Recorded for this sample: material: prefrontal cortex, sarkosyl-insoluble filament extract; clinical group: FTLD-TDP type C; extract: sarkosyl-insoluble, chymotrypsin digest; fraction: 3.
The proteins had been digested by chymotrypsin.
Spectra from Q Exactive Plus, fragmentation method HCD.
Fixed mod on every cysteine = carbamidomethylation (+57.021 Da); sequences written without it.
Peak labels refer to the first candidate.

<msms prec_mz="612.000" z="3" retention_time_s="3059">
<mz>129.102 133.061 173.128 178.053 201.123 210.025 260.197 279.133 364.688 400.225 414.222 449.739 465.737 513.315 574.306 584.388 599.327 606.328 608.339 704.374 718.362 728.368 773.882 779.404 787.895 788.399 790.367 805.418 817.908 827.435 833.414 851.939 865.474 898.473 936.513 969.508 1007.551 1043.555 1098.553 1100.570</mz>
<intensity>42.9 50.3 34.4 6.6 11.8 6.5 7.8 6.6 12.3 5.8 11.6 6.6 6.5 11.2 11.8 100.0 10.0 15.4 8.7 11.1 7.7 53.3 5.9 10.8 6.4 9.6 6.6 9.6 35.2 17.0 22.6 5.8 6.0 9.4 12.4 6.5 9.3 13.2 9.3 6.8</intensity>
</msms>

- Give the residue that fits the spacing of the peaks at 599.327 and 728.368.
  gap=129.041; residue=glutamate (E); residue mass=129.043

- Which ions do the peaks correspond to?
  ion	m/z
y2	260.197
y5	608.339
y7	865.474
y8	936.513
y9	1007.551
b6	599.327
b7	728.368
b7++	364.688
b8	827.435
b8++	414.222
b9	898.473
b9++	449.739
b10	969.508
b11	1098.553
b15++	787.895
b16++	851.939
parent-NH3+++	606.328
b15++ isotope	788.399

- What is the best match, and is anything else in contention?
  ATRQAAEVAAEKSFNKL
Match confidence: very strong

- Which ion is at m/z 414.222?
  It is b8++ at m/z 414.222: the first 8 residues (ATRQAAEV), charge 2+.

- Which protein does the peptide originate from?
  Pre-mRNA-splicing factor RBM22 (RBM22, Q9NW64), residues 275 to 291.

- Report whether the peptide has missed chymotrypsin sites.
  The enzyme failed to cut after F14, giving a count of 1.